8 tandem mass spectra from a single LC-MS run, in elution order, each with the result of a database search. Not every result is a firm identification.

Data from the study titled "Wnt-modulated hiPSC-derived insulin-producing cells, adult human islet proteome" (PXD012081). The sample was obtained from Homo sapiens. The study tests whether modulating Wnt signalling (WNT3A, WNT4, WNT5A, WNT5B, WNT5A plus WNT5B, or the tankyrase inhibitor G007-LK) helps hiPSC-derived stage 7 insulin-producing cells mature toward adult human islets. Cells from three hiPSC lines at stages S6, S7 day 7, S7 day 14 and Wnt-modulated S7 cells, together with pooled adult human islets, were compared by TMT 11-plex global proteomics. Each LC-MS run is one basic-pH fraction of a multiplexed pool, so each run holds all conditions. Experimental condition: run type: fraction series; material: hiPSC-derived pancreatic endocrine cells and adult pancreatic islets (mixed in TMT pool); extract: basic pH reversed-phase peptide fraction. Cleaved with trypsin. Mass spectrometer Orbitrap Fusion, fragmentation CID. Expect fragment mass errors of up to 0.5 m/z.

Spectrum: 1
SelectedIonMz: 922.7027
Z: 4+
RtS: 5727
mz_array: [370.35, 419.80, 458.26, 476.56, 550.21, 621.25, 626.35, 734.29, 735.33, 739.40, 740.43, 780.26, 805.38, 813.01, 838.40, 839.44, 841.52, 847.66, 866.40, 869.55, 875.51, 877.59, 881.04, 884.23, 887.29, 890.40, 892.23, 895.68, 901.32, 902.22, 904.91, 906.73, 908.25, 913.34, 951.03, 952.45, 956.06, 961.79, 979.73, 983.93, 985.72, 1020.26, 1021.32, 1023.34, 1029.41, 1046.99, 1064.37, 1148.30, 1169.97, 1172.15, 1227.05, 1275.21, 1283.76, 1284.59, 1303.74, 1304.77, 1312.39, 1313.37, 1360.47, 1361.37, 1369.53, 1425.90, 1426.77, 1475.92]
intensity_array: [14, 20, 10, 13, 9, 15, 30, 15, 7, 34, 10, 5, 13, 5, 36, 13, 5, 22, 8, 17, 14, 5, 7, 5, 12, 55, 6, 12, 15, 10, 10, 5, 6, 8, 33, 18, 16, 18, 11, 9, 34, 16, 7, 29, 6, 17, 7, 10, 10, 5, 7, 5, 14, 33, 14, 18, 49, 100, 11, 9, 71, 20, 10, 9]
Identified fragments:
m/z 1369.53: y25++
m/z 890.40: b23+++
m/z 1312.39: y24++
m/z 838.40: b6+
m/z 739.40: b5+
m/z 985.72: b26+++
m/z 951.03: y26+++
m/z 626.35: b4+
m/z 847.66: b21+++
m/z 1425.90: y26++
m/z 419.80: b6++
m/z 952.45: y17++
m/z 961.79: b25+++
m/z 1046.99: b28+++
m/z 621.25: y5+
m/z 734.29: y6+
m/z 875.51: y24+++
m/z 370.35: b5++
m/z 1303.74: y24-H2O++
m/z 839.44: b6+ isotope
m/z 805.38: y7+
m/z 1360.47: y13+
m/z 740.43: b5+ isotope
m/z 1169.97: y21++
m/z 458.26: b2+
m/z 550.21: y4+
m/z 1361.37: y13+ isotope
m/z 983.93: y27+++
m/z 913.34: y25+++ or b24-H2O+++
m/z 866.40: b22+++
m/z 1227.05: y22++
m/z 735.33: y6+ isotope
m/z 1275.21: y23-H2O++
m/z 1172.15: b31+++
m/z 780.26: y21+++
Peptide: [TMT6plex]-NNPAIVIIGNNGQIHYDHQN[Ammonia-loss]DGASQALASC[Carbamidomethyl]QR, probability 35%; else [TMT6plex]-NNPAIVIIGNNGQ[Ammonia-loss]IHYDHQNDGASQALASC[Carbamidomethyl]QR, probability 10%; else [TMT6plex]-NNPAIVIIGNN[Ammonia-loss]GQIHYDHQNDGASQALASC[Carbamidomethyl]QR, probability 10%; else [TMT6plex]-NNPAIVIIGNNGQIHYDHQ[Ammonia-loss]NDGASQALASC[Carbamidomethyl]QR, probability 5%; else another sequence or form, probability 40%
The fragments leave the site open.

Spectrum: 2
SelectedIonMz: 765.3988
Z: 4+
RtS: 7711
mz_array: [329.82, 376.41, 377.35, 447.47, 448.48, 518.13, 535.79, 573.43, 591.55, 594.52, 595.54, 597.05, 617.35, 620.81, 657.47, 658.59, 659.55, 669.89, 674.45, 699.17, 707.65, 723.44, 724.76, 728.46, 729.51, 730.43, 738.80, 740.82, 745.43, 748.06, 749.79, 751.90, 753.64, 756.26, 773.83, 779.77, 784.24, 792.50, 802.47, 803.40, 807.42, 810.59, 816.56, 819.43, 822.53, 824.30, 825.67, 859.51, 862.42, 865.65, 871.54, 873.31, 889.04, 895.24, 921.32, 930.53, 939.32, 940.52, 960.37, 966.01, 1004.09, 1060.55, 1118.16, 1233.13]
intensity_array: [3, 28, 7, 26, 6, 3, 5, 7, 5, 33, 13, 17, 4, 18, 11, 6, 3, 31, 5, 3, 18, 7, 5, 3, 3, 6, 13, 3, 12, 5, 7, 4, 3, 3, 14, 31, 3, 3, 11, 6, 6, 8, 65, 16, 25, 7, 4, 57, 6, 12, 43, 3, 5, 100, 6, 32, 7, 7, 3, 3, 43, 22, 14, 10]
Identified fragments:
m/z 895.24: b16++
m/z 859.51: b15++
m/z 1004.09: b18++
m/z 594.52: y3+
m/z 930.53: b17++
m/z 376.41: y1+
m/z 447.47: y2+
m/z 822.53: b6+
m/z 1060.55: b19++
m/z 1118.16: b20++
m/z 738.80: b13++
m/z 595.54: y3+ isotope
m/z 657.47: a5+
m/z 1233.13: b22++
m/z 723.44: y4+
m/z 377.35: y1+ isotope
m/z 448.48: y2+ isotope
m/z 674.45: b12++
Peptide: [TMT6plex]-ALEAAHGPGQ[Deamidated]ANQEIAAM[Oxidation]IDTEFAK[TMT6plex], probability 50%; else [TMT6plex]-ALEAAHGPGQAN[Deamidated]QEIAAM[Oxidation]IDTEFAK[TMT6plex], probability 10%; else another sequence or form, probability 40%
The fragments leave the site open.

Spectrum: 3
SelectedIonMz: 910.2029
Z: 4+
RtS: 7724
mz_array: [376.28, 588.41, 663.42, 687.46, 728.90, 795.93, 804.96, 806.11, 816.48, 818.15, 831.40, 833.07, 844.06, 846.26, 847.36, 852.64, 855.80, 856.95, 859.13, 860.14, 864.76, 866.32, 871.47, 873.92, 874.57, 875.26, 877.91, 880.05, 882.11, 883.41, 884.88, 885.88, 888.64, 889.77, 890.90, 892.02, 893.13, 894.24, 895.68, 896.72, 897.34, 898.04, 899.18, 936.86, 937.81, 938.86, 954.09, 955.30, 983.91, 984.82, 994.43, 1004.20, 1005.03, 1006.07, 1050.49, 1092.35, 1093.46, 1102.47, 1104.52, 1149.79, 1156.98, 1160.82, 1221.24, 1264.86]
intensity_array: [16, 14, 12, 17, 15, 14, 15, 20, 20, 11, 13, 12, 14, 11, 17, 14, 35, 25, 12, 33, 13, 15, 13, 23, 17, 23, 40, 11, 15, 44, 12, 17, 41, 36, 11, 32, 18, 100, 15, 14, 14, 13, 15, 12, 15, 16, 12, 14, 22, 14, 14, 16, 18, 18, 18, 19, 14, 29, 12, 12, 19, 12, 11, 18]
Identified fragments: none
Peptide: unknown

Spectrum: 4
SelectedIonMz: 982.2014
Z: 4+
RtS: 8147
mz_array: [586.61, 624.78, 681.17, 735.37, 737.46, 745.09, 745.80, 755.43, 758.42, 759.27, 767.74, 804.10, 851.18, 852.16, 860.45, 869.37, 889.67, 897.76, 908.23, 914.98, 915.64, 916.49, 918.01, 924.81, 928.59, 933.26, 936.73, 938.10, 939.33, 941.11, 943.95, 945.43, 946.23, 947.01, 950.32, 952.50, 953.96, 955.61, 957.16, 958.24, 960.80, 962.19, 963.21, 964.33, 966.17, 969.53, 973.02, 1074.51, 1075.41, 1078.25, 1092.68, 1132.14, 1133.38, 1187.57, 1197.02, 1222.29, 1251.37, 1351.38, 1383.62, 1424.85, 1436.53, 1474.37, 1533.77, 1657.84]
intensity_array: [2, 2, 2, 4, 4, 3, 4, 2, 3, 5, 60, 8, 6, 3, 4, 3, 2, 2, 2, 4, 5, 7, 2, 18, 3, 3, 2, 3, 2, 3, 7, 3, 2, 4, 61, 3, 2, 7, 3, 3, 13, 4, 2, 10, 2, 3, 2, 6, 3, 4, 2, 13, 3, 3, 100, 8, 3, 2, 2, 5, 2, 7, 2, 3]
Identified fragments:
m/z 1197.02: b18++
m/z 767.74: y13++
m/z 924.81: b13++
m/z 1132.14: b17++
m/z 851.18: y7+
m/z 1078.25: y9+
m/z 852.16: y7+ isotope
m/z 1436.53: y12+
m/z 1533.77: y13+
Peptide: [TMT6plex]-GGYYYYHN[Deamidated]LETQEGGWDEPPNFVQNSM[Oxidation]QLSR, probability 75%; else [TMT6plex]-GGYYYYHNLETQEGGWDEPPNFVQNSM[Oxidation]QLSR as its M+1 isotope, probability 5%; else another sequence or form, probability 20%
The extra dalton could be deamidation or an isotope peak.

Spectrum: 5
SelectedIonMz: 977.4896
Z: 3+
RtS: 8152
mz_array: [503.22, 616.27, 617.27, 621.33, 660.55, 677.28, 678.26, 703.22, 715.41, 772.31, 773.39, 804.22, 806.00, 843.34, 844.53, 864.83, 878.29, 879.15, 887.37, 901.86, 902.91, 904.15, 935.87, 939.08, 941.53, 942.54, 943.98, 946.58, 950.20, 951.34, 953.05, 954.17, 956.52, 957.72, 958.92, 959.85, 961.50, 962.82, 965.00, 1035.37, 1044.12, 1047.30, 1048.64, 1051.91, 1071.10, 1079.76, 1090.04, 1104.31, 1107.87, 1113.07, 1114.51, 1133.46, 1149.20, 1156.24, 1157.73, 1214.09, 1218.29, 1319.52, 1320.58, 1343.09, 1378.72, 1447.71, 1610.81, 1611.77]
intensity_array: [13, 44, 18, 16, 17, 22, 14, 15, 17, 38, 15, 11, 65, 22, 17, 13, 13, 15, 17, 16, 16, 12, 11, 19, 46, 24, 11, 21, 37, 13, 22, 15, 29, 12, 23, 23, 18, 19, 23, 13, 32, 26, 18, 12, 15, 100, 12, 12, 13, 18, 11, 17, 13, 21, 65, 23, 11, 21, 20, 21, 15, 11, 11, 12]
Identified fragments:
m/z 1079.76: b17++
m/z 1157.73: b19++
m/z 806.00: y14++ or b12++
m/z 941.53: y17++
m/z 616.27: y5+
m/z 772.31: y7+
m/z 1044.12: b16++
m/z 1047.30: b7+
m/z 1214.09: y22++ or b20++
m/z 843.34: y8+
m/z 1319.52: y12+ or b10+
m/z 617.27: y5+ isotope
m/z 887.37: b13++
m/z 715.41: y6+
m/z 773.39: y7+ isotope
m/z 703.22: b4+
m/z 1107.87: b18++
m/z 878.29: b13-H2O++
m/z 503.22: y4+ or b2+
m/z 1447.71: b11+
m/z 1610.81: y14+ or b12+
Peptide: [TMT6plex]-IC[Carbamidomethyl]TVTGWGNTQYYGQQAGVLQEAR as its M+1 isotope, probability 75%; else [TMT6plex]-IC[Carbamidomethyl]TVTGWGNTQYYGQQ[Deamidated]AGVLQEAR, probability 10%; else [TMT6plex]-IC[Carbamidomethyl]TVTGWGNTQYYGQ[Deamidated]QAGVLQEAR, probability 5%; else [TMT6plex]-IC[Carbamidomethyl]TVTGWGNTQYYGQQAGVLQ[Deamidated]EAR, probability 5%
The extra dalton could be deamidation or an isotope peak.
From protein: Serine protease hepsin (HPN, P05981)

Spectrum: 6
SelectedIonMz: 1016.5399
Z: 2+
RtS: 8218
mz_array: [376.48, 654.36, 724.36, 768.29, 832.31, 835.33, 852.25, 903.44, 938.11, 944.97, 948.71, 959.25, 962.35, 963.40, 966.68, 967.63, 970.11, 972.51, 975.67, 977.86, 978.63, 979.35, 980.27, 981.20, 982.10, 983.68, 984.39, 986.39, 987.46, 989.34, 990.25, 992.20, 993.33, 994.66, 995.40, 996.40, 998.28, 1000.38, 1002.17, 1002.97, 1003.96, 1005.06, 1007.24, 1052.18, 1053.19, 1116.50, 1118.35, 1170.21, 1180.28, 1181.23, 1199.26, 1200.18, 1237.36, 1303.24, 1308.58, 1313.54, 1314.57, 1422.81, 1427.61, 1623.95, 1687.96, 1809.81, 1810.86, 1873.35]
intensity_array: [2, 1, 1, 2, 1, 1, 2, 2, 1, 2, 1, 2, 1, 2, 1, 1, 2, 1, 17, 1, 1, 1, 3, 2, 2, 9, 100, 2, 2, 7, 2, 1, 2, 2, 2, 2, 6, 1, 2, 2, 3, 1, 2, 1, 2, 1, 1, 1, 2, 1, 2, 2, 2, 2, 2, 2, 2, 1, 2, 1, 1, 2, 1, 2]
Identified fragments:
m/z 1313.54: y9+
Peptide: [TMT6plex]-DM[Oxidation]ILNFAEQNSFK[TMT6plex] as its M+1 isotope, probability 50%; else [TMT6plex]-DM[Oxidation]ILN[Deamidated]FAEQNSFK[TMT6plex], probability 20%; else another sequence or form, probability 30%
The extra dalton could be deamidation or an isotope peak.

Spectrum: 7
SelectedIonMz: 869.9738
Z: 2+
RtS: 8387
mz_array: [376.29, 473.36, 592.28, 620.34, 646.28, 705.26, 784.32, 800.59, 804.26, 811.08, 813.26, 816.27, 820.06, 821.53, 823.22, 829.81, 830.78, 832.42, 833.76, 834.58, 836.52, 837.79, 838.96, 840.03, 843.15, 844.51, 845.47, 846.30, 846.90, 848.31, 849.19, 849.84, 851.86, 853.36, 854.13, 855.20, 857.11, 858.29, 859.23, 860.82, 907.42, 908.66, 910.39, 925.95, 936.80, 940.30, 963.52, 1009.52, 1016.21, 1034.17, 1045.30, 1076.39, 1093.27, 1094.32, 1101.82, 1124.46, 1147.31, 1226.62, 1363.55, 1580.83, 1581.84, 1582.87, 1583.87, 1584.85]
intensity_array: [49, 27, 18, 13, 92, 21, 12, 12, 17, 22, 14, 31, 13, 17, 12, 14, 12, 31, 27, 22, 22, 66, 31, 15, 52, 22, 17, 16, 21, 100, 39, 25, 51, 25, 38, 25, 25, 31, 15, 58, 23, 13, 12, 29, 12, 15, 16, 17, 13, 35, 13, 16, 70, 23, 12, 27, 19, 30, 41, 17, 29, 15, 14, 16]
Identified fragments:
m/z 646.28: b4+
m/z 1093.27: y6+
m/z 860.82: prec-H2O++
m/z 376.29: y1+
m/z 1363.55: b9+
m/z 832.42: b5+
m/z 907.42: y5+
m/z 1094.32: y6+ isotope
m/z 705.26: y4+
m/z 592.28: y3+
m/z 1076.39: y6-NH3+
Peptide: [TMT6plex]-TSLDWW[Oxidation]ITDK[TMT6plex], probability 45%; else [TMT6plex]-TSLDW[Oxidation]WITDK[TMT6plex], probability 5%; else another sequence or form, probability 50%
The fragments leave the site open.

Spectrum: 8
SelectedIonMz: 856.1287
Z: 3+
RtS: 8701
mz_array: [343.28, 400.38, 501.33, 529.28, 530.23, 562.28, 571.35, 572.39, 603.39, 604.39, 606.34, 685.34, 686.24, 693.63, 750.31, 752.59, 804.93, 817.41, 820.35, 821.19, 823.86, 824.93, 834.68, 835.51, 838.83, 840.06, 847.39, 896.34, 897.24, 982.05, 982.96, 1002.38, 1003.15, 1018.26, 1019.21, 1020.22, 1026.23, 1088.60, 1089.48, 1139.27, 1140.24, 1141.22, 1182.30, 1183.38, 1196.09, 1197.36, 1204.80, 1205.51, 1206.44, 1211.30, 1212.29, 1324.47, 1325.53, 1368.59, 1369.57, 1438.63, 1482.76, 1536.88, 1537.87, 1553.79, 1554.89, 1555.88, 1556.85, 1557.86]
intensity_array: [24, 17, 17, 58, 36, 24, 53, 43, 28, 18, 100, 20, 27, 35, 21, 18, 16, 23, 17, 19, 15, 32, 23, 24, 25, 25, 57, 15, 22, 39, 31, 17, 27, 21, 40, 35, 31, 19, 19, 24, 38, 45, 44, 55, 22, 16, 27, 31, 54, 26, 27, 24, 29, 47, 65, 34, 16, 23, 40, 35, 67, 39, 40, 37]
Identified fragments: none
Peptide: no confident match